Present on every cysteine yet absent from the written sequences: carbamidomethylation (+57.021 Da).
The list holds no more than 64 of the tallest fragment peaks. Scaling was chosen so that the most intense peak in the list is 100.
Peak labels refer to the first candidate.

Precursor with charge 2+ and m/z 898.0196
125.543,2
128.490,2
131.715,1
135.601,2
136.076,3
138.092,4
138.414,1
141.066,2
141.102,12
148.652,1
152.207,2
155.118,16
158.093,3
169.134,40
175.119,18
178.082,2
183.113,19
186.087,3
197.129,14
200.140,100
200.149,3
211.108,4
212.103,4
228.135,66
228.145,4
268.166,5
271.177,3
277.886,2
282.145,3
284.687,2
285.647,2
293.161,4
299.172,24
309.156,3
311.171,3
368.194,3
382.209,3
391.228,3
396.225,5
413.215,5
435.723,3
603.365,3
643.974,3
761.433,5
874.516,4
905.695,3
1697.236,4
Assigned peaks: 175.119 [y1]; 603.365 [y5]; 761.433 [y7]; 874.516 [y8]; 228.135 [b2]; 299.172 [b3]; 413.215 [b4]; 158.093 [y1-NH3]; 211.108 [b2-NH3]; 282.145 [b3-NH3]; 200.140 [a2]; 271.177 [a3]; 169.134 [internal-PV-CO]; 186.087 [internal-AN]; 197.129 [internal-PV]; 212.103 [internal-NP]; 268.166 [internal-PVA]; 311.171 [internal-NPV]; 382.209 [internal-ANPV]; 396.225 [internal-IANP]
Sequences that fit:
#1 NIANPVAQILSAALMLR (probable, 90%)
Modifications: none
Precursor mass error: +3.4 ppm
Matched intensity: 75%
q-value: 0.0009
From protein: 3-isopropylmalate dehydrogenase (leuB, A0AAW4AWN7)
Residues: 295-311
Organism: Vibrio anguillarum

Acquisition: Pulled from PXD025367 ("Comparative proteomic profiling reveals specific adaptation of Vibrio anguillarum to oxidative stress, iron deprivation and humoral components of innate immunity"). Origin (species): Vibrio anguillarum. enzyme=trypsin. Tandem mass spectra were obtained on Q Exactive by means of HCD fragmentation.